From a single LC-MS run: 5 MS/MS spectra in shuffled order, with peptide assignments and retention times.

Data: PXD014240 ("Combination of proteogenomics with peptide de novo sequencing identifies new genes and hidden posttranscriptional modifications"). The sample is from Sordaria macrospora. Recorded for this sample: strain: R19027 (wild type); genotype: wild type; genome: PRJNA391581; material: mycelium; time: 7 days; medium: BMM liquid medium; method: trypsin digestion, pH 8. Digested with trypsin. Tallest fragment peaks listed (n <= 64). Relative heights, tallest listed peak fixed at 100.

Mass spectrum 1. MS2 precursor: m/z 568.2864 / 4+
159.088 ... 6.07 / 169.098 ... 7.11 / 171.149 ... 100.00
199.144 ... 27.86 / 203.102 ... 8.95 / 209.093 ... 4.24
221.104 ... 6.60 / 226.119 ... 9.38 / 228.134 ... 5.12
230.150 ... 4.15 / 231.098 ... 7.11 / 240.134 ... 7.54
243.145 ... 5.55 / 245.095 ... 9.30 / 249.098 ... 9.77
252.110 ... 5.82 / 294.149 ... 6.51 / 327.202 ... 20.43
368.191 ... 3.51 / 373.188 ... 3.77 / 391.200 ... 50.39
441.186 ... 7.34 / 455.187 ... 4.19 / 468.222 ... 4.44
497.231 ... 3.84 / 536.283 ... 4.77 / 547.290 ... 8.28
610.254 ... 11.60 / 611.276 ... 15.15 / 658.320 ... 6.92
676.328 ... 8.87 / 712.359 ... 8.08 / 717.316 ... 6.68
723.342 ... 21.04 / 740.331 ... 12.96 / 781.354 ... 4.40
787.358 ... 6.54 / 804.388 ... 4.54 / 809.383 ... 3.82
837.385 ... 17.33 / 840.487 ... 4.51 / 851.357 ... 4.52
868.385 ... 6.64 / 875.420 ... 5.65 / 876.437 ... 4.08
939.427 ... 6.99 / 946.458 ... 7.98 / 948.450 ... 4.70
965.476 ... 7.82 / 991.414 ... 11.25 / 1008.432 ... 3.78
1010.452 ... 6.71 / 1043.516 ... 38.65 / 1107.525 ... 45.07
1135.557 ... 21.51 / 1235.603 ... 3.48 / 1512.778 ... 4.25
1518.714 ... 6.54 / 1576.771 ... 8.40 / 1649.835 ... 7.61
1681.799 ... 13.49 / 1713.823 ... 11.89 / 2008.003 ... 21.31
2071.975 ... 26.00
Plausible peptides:
1) VVTEQHNINKPAAQEGYPM(+15.99)K - very high, 99%
Ion assignments:
159.088 ... 6.07 ? / 169.098 ... 7.11 PA internal / 171.149 ... 100.00 a2
199.144 ... 27.86 b2 / 203.102 ... 8.95 TE-28 internal / 209.093 ... 4.24 ?
221.104 ... 6.60 ? / 226.119 ... 9.38 ? / 228.134 ... 5.12 NI internal
230.150 ... 4.15 y2-64 / 231.098 ... 7.11 TE internal / 240.134 ... 7.54 PAA internal
243.145 ... 5.55 NK internal / 245.095 ... 9.30 PM(+15.99) internal / 249.098 ... 9.77 ?
252.110 ... 5.82 HN internal / 294.149 ... 6.51 y2 / 327.202 ... 20.43 y3-64
368.191 ... 3.51 PAAQ internal / 373.188 ... 3.77 y3-18 / 391.200 ... 50.39 y3
441.186 ... 7.34 ? / 455.187 ... 4.19 ? / 468.222 ... 4.44 ?
497.231 ... 3.84 PAAQE internal / 536.283 ... 4.77 ? / 547.290 ... 8.28 y5-64
610.254 ... 11.60 ? / 611.276 ... 15.15 y5 / 658.320 ... 6.92 ?
676.328 ... 8.87 b6-18 / 712.359 ... 8.08 ? / 717.316 ... 6.68 ?
723.342 ... 21.04 ? / 740.331 ... 12.96 y6 / 781.354 ... 4.40 ?
787.358 ... 6.54 ? / 804.388 ... 4.54 y7-64 / 809.383 ... 3.82 ?
837.385 ... 17.33 ? / 840.487 ... 4.51 ? / 851.357 ... 4.52 y7-17
868.385 ... 6.64 y7 / 875.420 ... 5.65 y8-64 / 876.437 ... 4.08 ?
939.427 ... 6.99 y8 / 946.458 ... 7.98 y9-64 / 948.450 ... 4.70 ?
965.476 ... 7.82 ? / 991.414 ... 11.25 ? / 1008.432 ... 3.78 ?
1010.452 ... 6.71 y9 / 1043.516 ... 38.65 y10-64 / 1107.525 ... 45.07 y10
1135.557 ... 21.51 parent^2 / 1235.603 ... 3.48 y11 / 1512.778 ... 4.25 b14-18
1518.714 ... 6.54 ? / 1576.771 ... 8.40 y14 / 1649.835 ... 7.61 y15-64
1681.799 ... 13.49 ? / 1713.823 ... 11.89 y15 / 2008.003 ... 21.31 ?
2071.975 ... 26.00 y18
Elution time: 14.0 minutes

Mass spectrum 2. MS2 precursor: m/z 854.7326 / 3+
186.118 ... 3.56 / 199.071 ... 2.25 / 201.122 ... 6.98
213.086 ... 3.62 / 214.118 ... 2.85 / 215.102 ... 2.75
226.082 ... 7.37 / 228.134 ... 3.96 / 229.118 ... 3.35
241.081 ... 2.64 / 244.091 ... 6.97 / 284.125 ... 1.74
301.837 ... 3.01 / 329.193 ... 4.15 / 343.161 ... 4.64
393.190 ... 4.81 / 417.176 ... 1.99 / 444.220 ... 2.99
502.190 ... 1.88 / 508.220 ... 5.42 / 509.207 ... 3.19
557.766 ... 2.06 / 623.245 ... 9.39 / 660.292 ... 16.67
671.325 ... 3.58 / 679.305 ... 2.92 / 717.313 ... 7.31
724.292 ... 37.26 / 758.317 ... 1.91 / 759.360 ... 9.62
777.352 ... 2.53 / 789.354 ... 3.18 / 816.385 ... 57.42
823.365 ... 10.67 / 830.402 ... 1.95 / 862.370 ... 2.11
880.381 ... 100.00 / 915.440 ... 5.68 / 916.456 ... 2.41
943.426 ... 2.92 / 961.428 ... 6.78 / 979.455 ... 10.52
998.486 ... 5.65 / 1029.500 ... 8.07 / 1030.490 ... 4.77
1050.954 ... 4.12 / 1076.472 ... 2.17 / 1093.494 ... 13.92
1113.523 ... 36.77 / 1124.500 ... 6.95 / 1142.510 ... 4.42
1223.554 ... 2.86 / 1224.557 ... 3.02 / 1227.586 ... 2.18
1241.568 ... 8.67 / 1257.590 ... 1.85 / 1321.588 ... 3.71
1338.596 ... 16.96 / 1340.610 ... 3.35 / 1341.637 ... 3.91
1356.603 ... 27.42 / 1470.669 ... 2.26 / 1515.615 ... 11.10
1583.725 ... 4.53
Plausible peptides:
1) ENPDAIHTTYVDINVGVTDDM(+15.99)AR - very high, 99%
Ion assignments:
186.118 ... 3.56 ? / 199.071 ... 2.25 ? / 201.122 ... 6.98 VT internal
213.086 ... 3.62 PD internal / 214.118 ... 2.85 NV internal / 215.102 ... 2.75 VD internal
226.082 ... 7.37 b2-18 / 228.134 ... 3.96 IN internal / 229.118 ... 3.35 DI internal
241.081 ... 2.64 ? / 244.091 ... 6.97 b2 / 284.125 ... 1.74 PDA internal
301.837 ... 3.01 ? / 329.193 ... 4.15 y3-64 / 343.161 ... 4.64 DIN internal
393.190 ... 4.81 y3 / 417.176 ... 1.99 ? / 444.220 ... 2.99 y4-64
502.190 ... 1.88 ? / 508.220 ... 5.42 y4 / 509.207 ... 3.19 ?
557.766 ... 2.06 ? / 623.245 ... 9.39 y5 / 660.292 ... 16.67 y6-64
671.325 ... 3.58 ? / 679.305 ... 2.92 ? / 717.313 ... 7.31 ?
724.292 ... 37.26 y6 / 758.317 ... 1.91 ? / 759.360 ... 9.62 y7-64
777.352 ... 2.53 b7 / 789.354 ... 3.18 ? / 816.385 ... 57.42 y8-64
823.365 ... 10.67 y7 / 830.402 ... 1.95 ? / 862.370 ... 2.11 y8-18
880.381 ... 100.00 y8 / 915.440 ... 5.68 ? / 916.456 ... 2.41 ?
943.426 ... 2.92 ? / 961.428 ... 6.78 b9-18 / 979.455 ... 10.52 b9
998.486 ... 5.65 ? / 1029.500 ... 8.07 y10-64 / 1030.490 ... 4.77 ?
1050.954 ... 4.12 ? / 1076.472 ... 2.17 y10-17 / 1093.494 ... 13.92 y10
1113.523 ... 36.77 ? / 1124.500 ... 6.95 b10-18 / 1142.510 ... 4.42 b10
1223.554 ... 2.86 b11-18 / 1224.557 ... 3.02 b11-17 / 1227.586 ... 2.18 ?
1241.568 ... 8.67 b11 / 1257.590 ... 1.85 ? / 1321.588 ... 3.71 y12
1338.596 ... 16.96 b12-18 / 1340.610 ... 3.35 ? / 1341.637 ... 3.91 ?
1356.603 ... 27.42 b12 / 1470.669 ... 2.26 ? / 1515.615 ... 11.10 ?
1583.725 ... 4.53 b14
Elution time: 56.7 minutes

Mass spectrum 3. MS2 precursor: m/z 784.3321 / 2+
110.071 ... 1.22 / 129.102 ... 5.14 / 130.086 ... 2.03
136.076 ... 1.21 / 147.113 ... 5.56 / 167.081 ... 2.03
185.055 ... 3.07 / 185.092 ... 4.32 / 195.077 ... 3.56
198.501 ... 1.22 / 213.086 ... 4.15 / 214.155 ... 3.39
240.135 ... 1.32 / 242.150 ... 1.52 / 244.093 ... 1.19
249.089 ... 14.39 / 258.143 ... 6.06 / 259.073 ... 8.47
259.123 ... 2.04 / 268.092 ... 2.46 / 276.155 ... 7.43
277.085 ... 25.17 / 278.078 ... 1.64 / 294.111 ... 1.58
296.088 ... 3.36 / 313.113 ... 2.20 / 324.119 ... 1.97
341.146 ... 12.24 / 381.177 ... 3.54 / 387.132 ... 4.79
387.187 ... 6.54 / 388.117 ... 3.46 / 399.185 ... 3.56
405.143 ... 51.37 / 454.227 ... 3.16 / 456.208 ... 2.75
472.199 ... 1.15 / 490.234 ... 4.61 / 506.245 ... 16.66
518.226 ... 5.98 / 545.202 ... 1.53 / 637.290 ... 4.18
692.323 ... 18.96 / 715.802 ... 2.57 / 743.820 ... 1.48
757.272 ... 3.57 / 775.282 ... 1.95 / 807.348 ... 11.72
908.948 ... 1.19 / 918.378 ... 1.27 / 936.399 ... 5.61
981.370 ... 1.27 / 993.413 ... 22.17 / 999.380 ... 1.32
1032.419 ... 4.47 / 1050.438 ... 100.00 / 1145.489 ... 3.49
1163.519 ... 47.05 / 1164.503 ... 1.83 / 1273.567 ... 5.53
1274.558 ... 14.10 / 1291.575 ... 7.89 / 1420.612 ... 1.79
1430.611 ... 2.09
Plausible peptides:
1) M(+15.99)EQLGGEDWTEEK - very high, 99%
Ion assignments:
110.071 ... 1.22 ? / 129.102 ... 5.14 y1-18 / 130.086 ... 2.03 y1-17
136.076 ... 1.21 ? / 147.113 ... 5.56 y1 / 167.081 ... 2.03 ?
185.055 ... 3.07 ? / 185.092 ... 4.32 ? / 195.077 ... 3.56 ?
198.501 ... 1.22 ? / 213.086 ... 4.15 b2-64 / 214.155 ... 3.39 QL-28 internal
240.135 ... 1.32 ? / 242.150 ... 1.52 QL internal / 244.093 ... 1.19 GGE internal
249.089 ... 14.39 a2 / 258.143 ... 6.06 y2-18 / 259.073 ... 8.47 b2-18
259.123 ... 2.04 ? / 268.092 ... 2.46 ? / 276.155 ... 7.43 y2
277.085 ... 25.17 b2 / 278.078 ... 1.64 ? / 294.111 ... 1.58 ?
296.088 ... 3.36 ? / 313.113 ... 2.20 ? / 324.119 ... 1.97 ?
341.146 ... 12.24 b3-64 / 381.177 ... 3.54 ? / 387.132 ... 4.79 b3-18
387.187 ... 6.54 y3-18 / 388.117 ... 3.46 b3-17 / 399.185 ... 3.56 ?
405.143 ... 51.37 b3 / 454.227 ... 3.16 b4-64 / 456.208 ... 2.75 ?
472.199 ... 1.15 ? / 490.234 ... 4.61 a4 / 506.245 ... 16.66 y4
518.226 ... 5.98 b4 / 545.202 ... 1.53 ? / 637.290 ... 4.18 y11-18^2
692.323 ... 18.96 y5 / 715.802 ... 2.57 ? / 743.820 ... 1.48 ?
757.272 ... 3.57 ? / 775.282 ... 1.95 ? / 807.348 ... 11.72 y6
908.948 ... 1.19 ? / 918.378 ... 1.27 y7-18 / 936.399 ... 5.61 y7
981.370 ... 1.27 ? / 993.413 ... 22.17 y8 / 999.380 ... 1.32 ?
1032.419 ... 4.47 y9-18 / 1050.438 ... 100.00 y9 / 1145.489 ... 3.49 ?
1163.519 ... 47.05 y10 / 1164.503 ... 1.83 ? / 1273.567 ... 5.53 y11-18
1274.558 ... 14.10 y11-17 / 1291.575 ... 7.89 y11 / 1420.612 ... 1.79 y12
1430.611 ... 2.09 ?
Elution time: 34.1 minutes

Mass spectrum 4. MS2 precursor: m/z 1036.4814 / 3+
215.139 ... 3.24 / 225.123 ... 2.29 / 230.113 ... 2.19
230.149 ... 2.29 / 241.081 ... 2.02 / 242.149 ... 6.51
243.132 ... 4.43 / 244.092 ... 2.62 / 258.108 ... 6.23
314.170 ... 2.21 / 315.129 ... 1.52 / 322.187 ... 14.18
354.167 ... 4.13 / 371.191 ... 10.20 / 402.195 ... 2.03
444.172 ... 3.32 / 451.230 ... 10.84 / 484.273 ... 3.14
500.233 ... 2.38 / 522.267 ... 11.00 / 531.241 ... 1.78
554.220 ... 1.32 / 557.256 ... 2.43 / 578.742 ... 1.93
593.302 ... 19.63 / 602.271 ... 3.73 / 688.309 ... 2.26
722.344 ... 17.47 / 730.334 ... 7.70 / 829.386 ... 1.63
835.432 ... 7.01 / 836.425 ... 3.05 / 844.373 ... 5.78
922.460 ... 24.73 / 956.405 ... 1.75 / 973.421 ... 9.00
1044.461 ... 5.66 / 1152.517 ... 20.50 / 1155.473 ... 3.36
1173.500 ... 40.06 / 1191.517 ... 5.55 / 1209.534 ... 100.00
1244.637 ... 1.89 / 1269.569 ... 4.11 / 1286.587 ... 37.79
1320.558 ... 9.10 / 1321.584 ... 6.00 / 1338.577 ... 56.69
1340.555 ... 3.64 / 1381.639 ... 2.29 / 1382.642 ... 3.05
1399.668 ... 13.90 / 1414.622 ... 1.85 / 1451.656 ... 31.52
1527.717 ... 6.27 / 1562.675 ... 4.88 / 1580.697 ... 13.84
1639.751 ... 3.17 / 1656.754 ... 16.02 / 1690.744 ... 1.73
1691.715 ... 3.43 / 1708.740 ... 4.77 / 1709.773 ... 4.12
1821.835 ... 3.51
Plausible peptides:
1) TKGDEAQNEAEILQELEGDDSLEAAEFR - very high, 99%
Ion assignments:
215.139 ... 3.24 EI-28 internal / 225.123 ... 2.29 EI-18 internal / 230.113 ... 2.19 QE-28 internal
230.149 ... 2.29 b2 / 241.081 ... 2.02 ? / 242.149 ... 6.51 LQ internal
243.132 ... 4.43 EI internal / 244.092 ... 2.62 NE internal / 258.108 ... 6.23 QE internal
314.170 ... 2.21 AEI internal / 315.129 ... 1.52 NEA internal / 322.187 ... 14.18 y2
354.167 ... 4.13 ? / 371.191 ... 10.20 LQE internal / 402.195 ... 2.03 b4
444.172 ... 3.32 DEAQ internal / 451.230 ... 10.84 y3 / 484.273 ... 3.14 EILQ internal
500.233 ... 2.38 QELE internal / 522.267 ... 11.00 y4 / 531.241 ... 1.78 b5
554.220 ... 1.32 ? / 557.256 ... 2.43 ? / 578.742 ... 1.93 b11-17^2
593.302 ... 19.63 y5 / 602.271 ... 3.73 b6 / 688.309 ... 2.26 ?
722.344 ... 17.47 y6 / 730.334 ... 7.70 b7 / 829.386 ... 1.63 ?
835.432 ... 7.01 y7 / 836.425 ... 3.05 ? / 844.373 ... 5.78 b8
922.460 ... 24.73 y8 / 956.405 ... 1.75 b9-17 / 973.421 ... 9.00 b9
1044.461 ... 5.66 b10 / 1152.517 ... 20.50 y10 / 1155.473 ... 3.36 b11-18
1173.500 ... 40.06 b11 / 1191.517 ... 5.55 y11-18 / 1209.534 ... 100.00 y11
1244.637 ... 1.89 ? / 1269.569 ... 4.11 b12-17 / 1286.587 ... 37.79 b12
1320.558 ... 9.10 y12-18 / 1321.584 ... 6.00 ? / 1338.577 ... 56.69 y12
1340.555 ... 3.64 ? / 1381.639 ... 2.29 b13-18 / 1382.642 ... 3.05 b13-17
1399.668 ... 13.90 b13 / 1414.622 ... 1.85 ? / 1451.656 ... 31.52 y13
1527.717 ... 6.27 b14 / 1562.675 ... 4.88 y14-18 / 1580.697 ... 13.84 y14
1639.751 ... 3.17 b15-17 / 1656.754 ... 16.02 b15 / 1690.744 ... 1.73 y15-18
1691.715 ... 3.43 y15-17 / 1708.740 ... 4.77 y15 / 1709.773 ... 4.12 ?
1821.835 ... 3.51 y16
Elution time: 78.5 minutes

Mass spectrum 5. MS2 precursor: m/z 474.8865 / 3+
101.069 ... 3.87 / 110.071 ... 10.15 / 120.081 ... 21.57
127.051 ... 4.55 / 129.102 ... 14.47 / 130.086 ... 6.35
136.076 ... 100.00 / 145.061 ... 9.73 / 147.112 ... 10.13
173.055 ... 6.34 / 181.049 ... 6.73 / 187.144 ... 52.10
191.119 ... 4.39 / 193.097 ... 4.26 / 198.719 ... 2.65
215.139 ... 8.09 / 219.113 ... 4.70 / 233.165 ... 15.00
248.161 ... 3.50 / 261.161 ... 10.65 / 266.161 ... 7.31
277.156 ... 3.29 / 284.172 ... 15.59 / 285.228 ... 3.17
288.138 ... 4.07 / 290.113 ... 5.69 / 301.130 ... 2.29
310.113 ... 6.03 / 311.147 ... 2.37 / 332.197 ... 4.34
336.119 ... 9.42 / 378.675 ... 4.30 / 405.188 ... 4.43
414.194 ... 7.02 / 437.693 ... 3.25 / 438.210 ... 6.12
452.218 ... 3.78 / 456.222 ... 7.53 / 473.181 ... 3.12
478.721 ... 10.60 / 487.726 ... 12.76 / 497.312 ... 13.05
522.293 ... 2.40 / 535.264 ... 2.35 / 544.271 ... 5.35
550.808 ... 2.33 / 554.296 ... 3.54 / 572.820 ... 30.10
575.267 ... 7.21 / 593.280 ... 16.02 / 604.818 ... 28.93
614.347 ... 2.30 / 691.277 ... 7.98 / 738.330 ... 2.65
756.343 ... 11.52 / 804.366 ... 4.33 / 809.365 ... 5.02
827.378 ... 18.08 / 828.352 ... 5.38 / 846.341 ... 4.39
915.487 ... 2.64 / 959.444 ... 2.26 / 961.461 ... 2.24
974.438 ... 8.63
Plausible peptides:
1) DGYLFAYHGDHK - very high, 99%
Ion assignments:
101.069 ... 3.87 ? / 110.071 ... 10.15 imm(H) / 120.081 ... 21.57 imm(F)
127.051 ... 4.55 ? / 129.102 ... 14.47 y1-18 / 130.086 ... 6.35 y1-17
136.076 ... 100.00 imm(Y) / 145.061 ... 9.73 a2 / 147.112 ... 10.13 y1
173.055 ... 6.34 b2 / 181.049 ... 6.73 ? / 187.144 ... 52.10 ?
191.119 ... 4.39 FA-28 internal / 193.097 ... 4.26 ? / 198.719 ... 2.65 ?
215.139 ... 8.09 ? / 219.113 ... 4.70 FA internal / 233.165 ... 15.00 LF-28 internal
248.161 ... 3.50 ? / 261.161 ... 10.65 LF internal / 266.161 ... 7.31 y2-18
277.156 ... 3.29 YL internal / 284.172 ... 15.59 y2 / 285.228 ... 3.17 ?
288.138 ... 4.07 y5-18^2 / 290.113 ... 5.69 ? / 301.130 ... 2.29 YH internal
310.113 ... 6.03 HGD internal / 311.147 ... 2.37 ? / 332.197 ... 4.34 LFA internal
336.119 ... 9.42 b3 / 378.675 ... 4.30 y6^2 / 405.188 ... 4.43 y7-18^2
414.194 ... 7.02 y7^2 / 437.693 ... 3.25 ? / 438.210 ... 6.12 y4-18
452.218 ... 3.78 ? / 456.222 ... 7.53 y4 / 473.181 ... 3.12 YHGD internal
478.721 ... 10.60 y8-18^2 / 487.726 ... 12.76 y8^2 / 497.312 ... 13.05 ?
522.293 ... 2.40 ? / 535.264 ... 2.35 y9-18^2 / 544.271 ... 5.35 y9^2
550.808 ... 2.33 ? / 554.296 ... 3.54 ? / 572.820 ... 30.10 ?
575.267 ... 7.21 y5-18 / 593.280 ... 16.02 y5 / 604.818 ... 28.93 ?
614.347 ... 2.30 ? / 691.277 ... 7.98 ? / 738.330 ... 2.65 y6-18
756.343 ... 11.52 y6 / 804.366 ... 4.33 ? / 809.365 ... 5.02 y7-18
827.378 ... 18.08 y7 / 828.352 ... 5.38 ? / 846.341 ... 4.39 ?
915.487 ... 2.64 ? / 959.444 ... 2.26 ? / 961.461 ... 2.24 ?
974.438 ... 8.63 y8
Elution time: 29.2 minutes